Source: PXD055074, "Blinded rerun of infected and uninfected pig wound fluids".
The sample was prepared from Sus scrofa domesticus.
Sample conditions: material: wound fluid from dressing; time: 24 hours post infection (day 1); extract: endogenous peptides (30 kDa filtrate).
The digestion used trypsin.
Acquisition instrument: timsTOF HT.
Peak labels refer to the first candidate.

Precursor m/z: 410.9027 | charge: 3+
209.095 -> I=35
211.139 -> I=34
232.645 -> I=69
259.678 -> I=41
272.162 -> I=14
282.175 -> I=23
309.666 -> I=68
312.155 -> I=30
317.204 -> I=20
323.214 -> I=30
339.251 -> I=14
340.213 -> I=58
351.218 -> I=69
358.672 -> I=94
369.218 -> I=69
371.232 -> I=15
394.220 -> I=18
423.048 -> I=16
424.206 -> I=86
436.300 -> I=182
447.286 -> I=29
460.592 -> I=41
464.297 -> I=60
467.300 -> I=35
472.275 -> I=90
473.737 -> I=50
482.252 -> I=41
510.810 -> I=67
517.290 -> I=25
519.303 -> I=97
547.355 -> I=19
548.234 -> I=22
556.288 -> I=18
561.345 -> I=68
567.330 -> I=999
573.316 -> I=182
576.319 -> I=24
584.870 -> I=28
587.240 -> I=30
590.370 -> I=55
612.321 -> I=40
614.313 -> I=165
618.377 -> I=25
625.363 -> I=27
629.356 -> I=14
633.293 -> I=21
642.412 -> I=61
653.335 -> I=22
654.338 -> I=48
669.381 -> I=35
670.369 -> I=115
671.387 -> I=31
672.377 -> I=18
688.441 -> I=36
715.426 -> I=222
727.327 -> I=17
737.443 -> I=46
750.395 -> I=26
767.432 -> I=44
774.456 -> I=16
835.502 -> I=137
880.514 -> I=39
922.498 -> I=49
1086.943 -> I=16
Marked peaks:
369.218,y3
573.316,y5
670.369,y6
767.432,y7
880.514,y8
567.330,y10²⁺
351.218,b3
464.297,b4
561.345,b5
715.426,b7
556.288,y5-NH3
653.335,y6-NH3
750.395,y7-NH3
323.214,a3
618.377,PRIPPG internal
Best candidate: PPRIPPGFPPR
Reliability: 99%
Bonds covered: 7 of 10; Precursor neutral mass: 1229.686 Da; Specificity: one end was not made by the enzyme